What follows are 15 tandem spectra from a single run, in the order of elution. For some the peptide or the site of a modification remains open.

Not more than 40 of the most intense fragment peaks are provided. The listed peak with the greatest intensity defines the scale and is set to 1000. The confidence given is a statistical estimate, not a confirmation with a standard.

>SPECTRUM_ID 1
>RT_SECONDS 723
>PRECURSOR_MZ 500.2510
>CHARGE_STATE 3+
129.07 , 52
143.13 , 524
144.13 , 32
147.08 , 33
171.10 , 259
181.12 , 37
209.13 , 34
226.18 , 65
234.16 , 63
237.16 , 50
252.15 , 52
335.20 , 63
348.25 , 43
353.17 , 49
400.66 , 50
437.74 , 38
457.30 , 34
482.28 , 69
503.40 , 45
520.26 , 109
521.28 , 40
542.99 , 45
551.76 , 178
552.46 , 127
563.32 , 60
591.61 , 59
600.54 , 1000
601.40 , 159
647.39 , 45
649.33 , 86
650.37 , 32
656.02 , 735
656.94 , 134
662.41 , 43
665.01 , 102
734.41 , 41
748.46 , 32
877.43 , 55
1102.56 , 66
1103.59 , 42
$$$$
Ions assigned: 147.08: y1 | 234.16: y2 | 348.25: y3 | 520.26: y5 | 649.33: y6 | 748.46: y7 | 877.43: y8 | 503.40: y9(2+) | 1102.56: y10 | 551.76: y10(2+) | 600.54: y11(2+) | 665.01: y12(2+) | 171.10: b2 | 129.07: y1-18 | 656.02: y12-18(2+) | 734.41: b7-17 | 143.13: a2 | 521.28: y5+i | 650.37: y6+i | 1103.59: y10+i
Candidate sequences:
#1 AVQ[Deamidated]PPKEVEGDNSK (95%)
PTMs: deamidation on Q3
Calculated monoisotopic mass: 1497.7311 Da
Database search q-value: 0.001
Protein's organism: Ruminiclostridium cellulolyticum
Residues whose order the peaks leave open: A1-V2, G10-D11

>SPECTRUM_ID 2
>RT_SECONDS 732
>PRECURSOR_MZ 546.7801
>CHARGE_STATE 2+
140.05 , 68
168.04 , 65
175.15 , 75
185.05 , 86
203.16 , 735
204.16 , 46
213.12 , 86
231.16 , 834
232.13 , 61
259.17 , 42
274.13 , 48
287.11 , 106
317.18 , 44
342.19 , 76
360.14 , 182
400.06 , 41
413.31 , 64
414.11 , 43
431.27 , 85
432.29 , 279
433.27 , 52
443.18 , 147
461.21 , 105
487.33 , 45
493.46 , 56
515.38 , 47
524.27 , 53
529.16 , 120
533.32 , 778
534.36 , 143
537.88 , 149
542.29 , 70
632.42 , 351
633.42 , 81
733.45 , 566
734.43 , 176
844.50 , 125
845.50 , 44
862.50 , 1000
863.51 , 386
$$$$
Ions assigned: 175.15: y1 | 274.13: y2 | 432.29: y4 | 533.32: y5 | 632.42: y6 | 733.45: y7 | 862.50: y8 | 231.16: b2 | 360.14: b3 | 461.21: b4 | 515.38: y5-18 | 844.50: y8-18 | 487.33: y9-18(2+) | 213.12: b2-18 | 342.19: b3-18 | 443.18: b4-18 | 542.29: b5-18 | 203.16: a2 | 537.88: prec-18(2+) | 534.36: y5+i | 633.42: y6+i | 734.43: y7+i | 863.51: y8+i
Candidate sequences:
#1 TQ[Deamidated]ETVTGTVR (98%)
PTMs: deamidation on Q2
Calculated monoisotopic mass: 1091.5459 Da
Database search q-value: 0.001
Protein's organism: Ruminiclostridium cellulolyticum
Residues whose order the peaks leave open: T1-Q2, G7-T8

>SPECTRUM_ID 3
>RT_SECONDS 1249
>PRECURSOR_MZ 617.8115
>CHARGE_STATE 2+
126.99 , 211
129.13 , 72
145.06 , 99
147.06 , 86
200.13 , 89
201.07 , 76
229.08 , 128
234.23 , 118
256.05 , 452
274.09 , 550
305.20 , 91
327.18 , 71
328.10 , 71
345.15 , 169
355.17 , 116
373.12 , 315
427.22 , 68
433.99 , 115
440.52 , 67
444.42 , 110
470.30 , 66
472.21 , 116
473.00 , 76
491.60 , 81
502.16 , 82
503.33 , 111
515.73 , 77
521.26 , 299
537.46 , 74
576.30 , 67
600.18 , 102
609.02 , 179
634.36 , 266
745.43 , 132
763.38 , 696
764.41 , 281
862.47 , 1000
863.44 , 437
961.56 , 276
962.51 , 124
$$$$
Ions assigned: 147.06: y1 | 234.23: y2 | 305.20: y3 | 521.26: y5 | 634.36: y6 | 763.38: y7 | 862.47: y8 | 961.56: y9 | 145.06: b2 | 274.09: b3 | 373.12: b4 | 472.21: b5 | 129.13: y1-18 | 503.33: y5-18 | 745.43: y7-18 | 126.99: b2-18 | 256.05: b3-18 | 355.17: b4-18 | 345.15: a4 | 609.02: prec-18(2+) | 764.41: y7+i | 863.44: y8+i | 962.51: y9+i
Candidate sequences:
#1 GSQ[Deamidated]VVELSEASK (99%)
PTMs: deamidation on Q3
Calculated monoisotopic mass: 1233.6089 Da
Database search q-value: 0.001
Protein's organism: Ruminiclostridium cellulolyticum
Residues whose order the peaks leave open: G1-S2, S8-E9

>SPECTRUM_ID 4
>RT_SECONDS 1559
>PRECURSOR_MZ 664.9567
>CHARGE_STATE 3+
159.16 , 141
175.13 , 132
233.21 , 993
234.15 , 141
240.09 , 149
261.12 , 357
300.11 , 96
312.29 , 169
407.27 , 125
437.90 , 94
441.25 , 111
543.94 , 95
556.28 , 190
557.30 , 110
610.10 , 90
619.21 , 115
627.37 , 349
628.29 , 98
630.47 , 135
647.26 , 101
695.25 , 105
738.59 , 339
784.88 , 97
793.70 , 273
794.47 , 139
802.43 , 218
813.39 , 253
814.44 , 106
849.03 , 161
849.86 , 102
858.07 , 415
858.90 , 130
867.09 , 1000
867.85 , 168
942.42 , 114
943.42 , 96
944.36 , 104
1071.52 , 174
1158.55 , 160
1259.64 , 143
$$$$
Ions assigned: 175.13: y1 | 312.29: y2 | 441.25: y3 | 556.28: y4 | 627.37: y5 | 813.39: y6 | 407.27: y6(2+) | 942.42: y7 | 1071.52: y8 | 1158.55: y9 | 1259.64: y10 | 630.47: y10(2+) | 695.25: y11(2+) | 738.59: y12(2+) | 802.43: y13(2+) | 867.09: y14(2+) | 261.12: b2 | 858.07: y14-18(2+) | 233.21: a2 | 159.16: imm W | 628.29: y5+i | 814.44: y6+i
Candidate sequences:
#1 FIEQSETSEQ[Deamidated]WADEHR (98%)
PTMs: deamidation on Q10
Calculated monoisotopic mass: 1991.8497 Da
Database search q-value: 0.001
Protein's organism: Ruminiclostridium cellulolyticum
Residues whose order the peaks leave open: F1-I2

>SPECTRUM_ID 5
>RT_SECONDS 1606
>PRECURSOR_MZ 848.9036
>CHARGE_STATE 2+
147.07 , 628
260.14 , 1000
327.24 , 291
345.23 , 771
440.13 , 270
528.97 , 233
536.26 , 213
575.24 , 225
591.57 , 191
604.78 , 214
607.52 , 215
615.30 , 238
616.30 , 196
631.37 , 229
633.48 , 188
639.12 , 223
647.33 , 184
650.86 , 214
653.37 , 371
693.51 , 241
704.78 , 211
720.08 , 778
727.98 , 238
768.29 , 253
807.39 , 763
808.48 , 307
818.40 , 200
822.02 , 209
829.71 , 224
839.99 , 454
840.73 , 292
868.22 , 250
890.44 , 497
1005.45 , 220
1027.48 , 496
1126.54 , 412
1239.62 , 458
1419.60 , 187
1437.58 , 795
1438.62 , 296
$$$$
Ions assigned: 147.07: y1 | 260.14: y2 | 575.24: y5 | 890.44: y9 | 1027.48: y10 | 1126.54: y11 | 1239.62: y12 | 345.23: b3 | 807.39: b7 | 1437.58: b14 | 327.24: b3-18 | 440.13: b4-18 | 653.37: b6-17 | 1419.60: b14-18 | 839.99: prec-18(2+) | 840.73: prec-17(2+) | 808.48: b7+i | 1438.62: b14+i
Candidate sequences:
#1 ENTIIVDGNGSAEDIK, carrying a sodium ion in place of a proton (+21.982 Da) at an undetermined site (90%)
Protein's organism: Ruminiclostridium cellulolyticum

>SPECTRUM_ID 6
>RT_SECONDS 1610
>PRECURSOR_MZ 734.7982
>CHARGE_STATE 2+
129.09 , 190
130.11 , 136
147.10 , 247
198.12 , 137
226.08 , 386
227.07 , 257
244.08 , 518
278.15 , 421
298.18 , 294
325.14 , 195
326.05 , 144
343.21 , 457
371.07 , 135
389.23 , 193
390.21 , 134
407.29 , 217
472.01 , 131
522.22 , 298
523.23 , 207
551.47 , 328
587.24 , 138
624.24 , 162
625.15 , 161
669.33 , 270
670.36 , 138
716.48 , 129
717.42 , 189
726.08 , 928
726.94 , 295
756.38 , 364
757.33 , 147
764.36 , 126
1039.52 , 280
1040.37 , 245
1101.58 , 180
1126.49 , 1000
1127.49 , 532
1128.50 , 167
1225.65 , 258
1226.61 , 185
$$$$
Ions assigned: 147.10: y1 | 278.15: y2 | 407.29: y3 | 522.22: y4 | 669.33: y5 | 756.38: y6 | 472.01: y8(2+) | 1039.52: y9 | 1126.49: y10 | 1225.65: y11 | 244.08: b2 | 343.21: b3 | 129.09: y1-18 | 389.23: y3-18 | 226.08: b2-18 | 325.14: b3-18 | 624.24: b6-18 | 726.08: prec-18(2+) | 670.36: y5+i | 757.33: y6+i | 1127.49: y10+i | 1226.61: y11+i
Candidate sequences:
#1 QDVSD[Dehydrated]DASFDEMK (45%)
#2 QDVSDD[Dehydrated]ASFDEMK (40%)
Protein's organism: Ruminiclostridium cellulolyticum

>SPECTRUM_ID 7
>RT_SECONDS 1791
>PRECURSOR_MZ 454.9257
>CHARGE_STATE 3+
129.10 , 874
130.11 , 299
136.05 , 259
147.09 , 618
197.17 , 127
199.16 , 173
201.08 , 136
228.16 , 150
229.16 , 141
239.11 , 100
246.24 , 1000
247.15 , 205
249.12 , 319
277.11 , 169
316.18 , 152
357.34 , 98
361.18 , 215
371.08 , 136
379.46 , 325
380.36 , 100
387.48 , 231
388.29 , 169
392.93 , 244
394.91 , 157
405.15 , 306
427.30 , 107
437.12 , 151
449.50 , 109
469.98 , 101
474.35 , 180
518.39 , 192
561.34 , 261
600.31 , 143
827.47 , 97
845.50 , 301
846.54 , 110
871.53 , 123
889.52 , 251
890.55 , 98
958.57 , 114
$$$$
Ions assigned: 147.09: y1 | 246.24: y2 | 361.18: y3 | 474.35: y4 | 561.34: y5 | 394.91: y8(2+) | 845.50: y9 | 958.57: y10 | 405.15: b3 | 518.39: b4 | 889.52: b9 | 129.10: y1-18 | 228.16: y2-18 | 357.34: y7-18(2+) | 827.47: y9-18 | 392.93: b8-18(2+) | 871.53: b9-18 | 600.31: b12-17(2+) or b12-18(2+) | 136.05: imm Y | 846.54: y9+i | 890.55: b9+i
Candidate sequences:
#1 KYLLGGTS[Dehydrated]SIDVK (50%)
#2 KYLLGGT[Dehydrated]SSIDVK (35%)
Protein's organism: Ruminiclostridium cellulolyticum

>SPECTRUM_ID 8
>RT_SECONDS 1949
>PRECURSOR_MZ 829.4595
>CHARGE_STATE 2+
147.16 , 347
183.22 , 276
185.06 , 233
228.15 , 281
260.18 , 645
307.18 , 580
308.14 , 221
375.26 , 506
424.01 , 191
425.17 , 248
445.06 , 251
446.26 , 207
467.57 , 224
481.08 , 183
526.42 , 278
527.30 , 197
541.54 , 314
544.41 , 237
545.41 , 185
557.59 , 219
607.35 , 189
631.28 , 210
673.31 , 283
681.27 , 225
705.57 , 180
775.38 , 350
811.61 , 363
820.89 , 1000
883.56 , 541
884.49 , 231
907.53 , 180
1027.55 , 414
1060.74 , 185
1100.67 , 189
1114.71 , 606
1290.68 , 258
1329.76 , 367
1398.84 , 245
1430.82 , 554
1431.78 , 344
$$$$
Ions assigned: 147.16: y1 | 260.18: y2 | 375.26: y3 | 673.31: y6 | 883.56: y8 | 1027.55: y10 | 1114.71: y11 | 1329.76: y13 | 1430.82: y14 | 228.15: b2 | 544.41: b5 | 631.28: b6 | 775.38: b8 | 1398.84: b14 | 425.17: b4-18 | 526.42: b5-18 | 820.89: prec-18(2+) | 884.49: y8+i | 1431.78: y14+i
Candidate sequences:
#1 KVTNTSGSPINLADLK (99%)
PTMs: none
Calculated monoisotopic mass: 1656.9046 Da
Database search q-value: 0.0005
Protein's organism: Ruminiclostridium cellulolyticum
Residues whose order the peaks leave open: K1-V2, N4-T5, G7-S8, P9-I10, N11-A13

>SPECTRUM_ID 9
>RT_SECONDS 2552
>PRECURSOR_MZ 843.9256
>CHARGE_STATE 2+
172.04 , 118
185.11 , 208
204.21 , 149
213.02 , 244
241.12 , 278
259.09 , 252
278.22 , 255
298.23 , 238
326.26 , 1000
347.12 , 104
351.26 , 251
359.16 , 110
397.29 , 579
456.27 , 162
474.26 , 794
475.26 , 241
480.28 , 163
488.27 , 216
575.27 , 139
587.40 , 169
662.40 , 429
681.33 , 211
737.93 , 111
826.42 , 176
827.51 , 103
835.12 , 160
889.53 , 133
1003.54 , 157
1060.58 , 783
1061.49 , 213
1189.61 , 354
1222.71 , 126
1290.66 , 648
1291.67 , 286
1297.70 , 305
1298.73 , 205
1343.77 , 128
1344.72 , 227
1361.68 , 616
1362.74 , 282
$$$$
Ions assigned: 204.21: y2 | 351.26: y3 | 488.27: y4 | 575.27: y5 | 662.40: y6 | 889.53: y8 | 1003.54: y9 | 1060.58: y10 | 1189.61: y11 | 1290.66: y12 | 1361.68: y13 | 681.33: y13(2+) | 737.93: y14(2+) | 213.02: b2 | 326.26: b3 | 397.29: b4 | 1343.77: y13-18 | 1344.72: y13-17 | 480.28: b5-18 | 185.11: a2 | 298.23: a3 | 835.12: prec-18(2+) | 1061.49: y10+i | 1291.67: y12+i | 1362.74: y13+i
Candidate sequences:
#1 [Formyl]-IAIATEGNNISSHFGK (90%)
PTMs: formylation on the N-terminus
Calculated monoisotopic mass: 1685.8373 Da
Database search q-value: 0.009
Protein's organism: Ruminiclostridium cellulolyticum
Residues whose order the peaks leave open: I1-A2, N9-I10, G15-K16

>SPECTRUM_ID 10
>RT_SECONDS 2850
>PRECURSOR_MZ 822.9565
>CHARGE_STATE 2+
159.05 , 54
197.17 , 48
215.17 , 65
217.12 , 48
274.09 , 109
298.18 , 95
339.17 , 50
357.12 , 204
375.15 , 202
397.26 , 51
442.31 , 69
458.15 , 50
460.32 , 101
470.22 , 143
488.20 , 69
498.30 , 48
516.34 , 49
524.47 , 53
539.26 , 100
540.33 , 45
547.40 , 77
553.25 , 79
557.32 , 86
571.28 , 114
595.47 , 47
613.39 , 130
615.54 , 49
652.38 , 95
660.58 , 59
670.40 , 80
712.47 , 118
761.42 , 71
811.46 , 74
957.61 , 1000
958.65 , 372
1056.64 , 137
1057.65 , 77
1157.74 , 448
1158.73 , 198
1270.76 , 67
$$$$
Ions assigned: 460.32: y4 | 547.40: y5 | 761.42: y7 | 957.61: y9 | 1056.64: y10 | 1157.74: y11 | 1270.76: y12 | 159.05: b2 | 274.09: b3 | 375.15: b4 | 488.20: b5 | 442.31: y4-18 | 357.12: b4-18 | 470.22: b5-18 | 571.28: b6-18 | 670.40: b7-18 | 958.65: y9+i | 1057.65: y10+i | 1158.73: y11+i
Candidate sequences:
#1 TGDTITVPVTLSN[Deamidated]VVK (90%)
PTMs: deamidation on N13
Calculated monoisotopic mass: 1643.8982 Da
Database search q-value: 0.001
Protein's organism: Ruminiclostridium cellulolyticum
Residues whose order the peaks leave open: T1-G2, P8-V9, T10-L11, N13-K16

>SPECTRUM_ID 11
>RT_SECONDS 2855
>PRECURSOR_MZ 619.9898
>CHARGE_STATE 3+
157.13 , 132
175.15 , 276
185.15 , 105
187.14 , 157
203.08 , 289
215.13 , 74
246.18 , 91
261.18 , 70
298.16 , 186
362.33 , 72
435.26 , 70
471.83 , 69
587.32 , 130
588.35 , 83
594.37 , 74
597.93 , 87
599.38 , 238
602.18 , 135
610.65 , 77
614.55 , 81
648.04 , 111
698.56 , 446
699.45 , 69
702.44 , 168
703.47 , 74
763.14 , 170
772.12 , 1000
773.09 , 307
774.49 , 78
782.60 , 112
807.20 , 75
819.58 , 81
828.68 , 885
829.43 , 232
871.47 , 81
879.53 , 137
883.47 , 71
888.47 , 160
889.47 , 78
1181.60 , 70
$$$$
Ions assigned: none made
Candidate sequences: no peptide assigned

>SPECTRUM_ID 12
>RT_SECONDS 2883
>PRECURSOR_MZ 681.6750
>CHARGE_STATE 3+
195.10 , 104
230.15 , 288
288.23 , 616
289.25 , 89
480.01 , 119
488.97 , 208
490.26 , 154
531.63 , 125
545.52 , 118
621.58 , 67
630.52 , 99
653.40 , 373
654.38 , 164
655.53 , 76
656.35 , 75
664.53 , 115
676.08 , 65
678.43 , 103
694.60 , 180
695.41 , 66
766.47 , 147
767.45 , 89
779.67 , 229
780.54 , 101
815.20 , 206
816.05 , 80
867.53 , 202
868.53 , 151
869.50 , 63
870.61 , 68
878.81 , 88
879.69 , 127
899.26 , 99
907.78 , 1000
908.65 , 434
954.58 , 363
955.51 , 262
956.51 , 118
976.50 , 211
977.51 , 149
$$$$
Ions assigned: none made
Candidate sequences: none found

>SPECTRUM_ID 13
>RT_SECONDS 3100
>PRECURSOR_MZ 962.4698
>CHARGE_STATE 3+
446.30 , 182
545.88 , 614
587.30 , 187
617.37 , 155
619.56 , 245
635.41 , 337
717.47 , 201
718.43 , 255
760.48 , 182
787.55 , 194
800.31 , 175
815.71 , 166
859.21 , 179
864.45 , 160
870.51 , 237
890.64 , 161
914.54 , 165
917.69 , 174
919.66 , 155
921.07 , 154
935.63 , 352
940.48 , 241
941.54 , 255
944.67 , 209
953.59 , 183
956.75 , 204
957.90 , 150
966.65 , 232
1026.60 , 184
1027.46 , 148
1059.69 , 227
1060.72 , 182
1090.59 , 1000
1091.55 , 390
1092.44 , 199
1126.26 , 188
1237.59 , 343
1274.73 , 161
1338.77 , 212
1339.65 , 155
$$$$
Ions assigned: 446.30: y4 | 717.47: y7 | 864.45: y8 | 1090.59: y10 | 545.88: y10(2+) | 1126.26: y20(2+) | 635.41: b5 | 1059.69: b9 | 617.37: b5-18 | 956.75: prec-18(3+) | 1060.72: b9+i | 1091.55: y10+i
Candidate sequences:
#1 YKELTPDLVIMDITM[Dioxidation]PEM[Oxidation]DGVTAVR (15%)
#2 YKELTPDLVIM[Dioxidation]DITMPEM[Oxidation]DGVTAVR (15%)

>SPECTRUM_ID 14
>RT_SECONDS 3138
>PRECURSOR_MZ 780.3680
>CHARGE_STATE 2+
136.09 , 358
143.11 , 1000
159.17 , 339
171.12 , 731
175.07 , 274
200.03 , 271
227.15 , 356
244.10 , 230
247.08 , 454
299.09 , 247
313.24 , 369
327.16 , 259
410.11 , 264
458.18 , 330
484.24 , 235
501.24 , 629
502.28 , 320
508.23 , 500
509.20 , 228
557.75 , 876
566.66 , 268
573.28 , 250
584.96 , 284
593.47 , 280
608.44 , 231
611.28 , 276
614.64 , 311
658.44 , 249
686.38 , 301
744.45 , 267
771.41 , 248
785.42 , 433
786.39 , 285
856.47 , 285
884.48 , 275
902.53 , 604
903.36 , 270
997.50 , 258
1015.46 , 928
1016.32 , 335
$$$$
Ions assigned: 247.08: y2 | 658.44: y7 | 458.18: b3 | 573.28: b4 | 686.38: b5 | 902.53: b7 | 1015.46: b8 | 856.47: y9-18 | 884.48: b7-18 | 997.50: b8-18 | 771.41: prec-18(2+) | 903.36: b7+i | 1016.32: b8+i
Candidate sequences:
#1 YFM[Oxidation]DLSEIVAAGID (90%)
PTMs: oxidation on M3
Calculated monoisotopic mass: 1558.7225 Da
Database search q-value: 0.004
Protein's organism: Ruminiclostridium cellulolyticum
Residues whose order the peaks leave open: Y1-M3, S6-E7, V9-G12, I13-D14

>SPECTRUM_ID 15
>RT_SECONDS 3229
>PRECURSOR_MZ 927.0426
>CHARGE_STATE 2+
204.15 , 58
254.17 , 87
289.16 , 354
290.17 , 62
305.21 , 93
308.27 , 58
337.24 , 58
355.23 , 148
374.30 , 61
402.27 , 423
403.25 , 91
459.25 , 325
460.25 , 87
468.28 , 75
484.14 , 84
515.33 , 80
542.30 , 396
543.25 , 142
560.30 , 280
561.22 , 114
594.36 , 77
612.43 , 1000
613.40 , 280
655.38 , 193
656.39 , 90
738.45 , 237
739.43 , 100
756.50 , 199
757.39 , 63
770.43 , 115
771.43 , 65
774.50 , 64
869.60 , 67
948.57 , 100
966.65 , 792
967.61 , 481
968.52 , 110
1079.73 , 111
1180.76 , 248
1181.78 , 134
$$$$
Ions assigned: 204.15: y2 | 305.21: y3 | 515.33: y5 | 612.43: y6 | 770.43: y8 | 966.65: y10 | 484.14: y10(2+) | 1079.73: y11 | 1180.76: y12 | 289.16: b2 | 402.27: b3 | 459.25: b4 | 560.30: b5 | 774.50: b7 | 594.36: y6-18 | 948.57: y10-18 | 542.30: b5-18 | 655.38: b6-18 | 756.50: b7-18 | 374.30: a3 | 403.25: b3+i | 460.25: b4+i | 543.25: b5-18+i | 561.22: b5+i | 613.40: y6+i | 656.39: b6-18+i | 757.39: b7-18+i | 771.43: y8+i | 967.61: y10+i | 1181.78: y12+i
Candidate sequences:
#1 [Formyl]-FLLGTITLPVGTPPITGK (90%)
PTMs: formylation on the N-terminus
Calculated monoisotopic mass: 1852.0710 Da
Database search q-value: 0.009
Protein's organism: Ruminiclostridium cellulolyticum
Residues whose order the peaks leave open: F1-L2, P9-V10, G11-T12, P14-I15, G17-K18

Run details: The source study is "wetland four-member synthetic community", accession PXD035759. The sample: organism: Ruminiclostridium cellulolyticum + Desulfovibrio vulgaris + Methanospirillum hungatei + Methanosaeta concilii; strain: H10 + Hildenborough + JF-1 + GP6; material: cells (quad-culture cell pellet); medium: modified VM medium with 10 g/L cellulose. Protease: trypsin. Spectra from LTQ Orbitrap Elite, fragmentation method HCD. The fragment scans are low resolution (about ±0.5 m/z).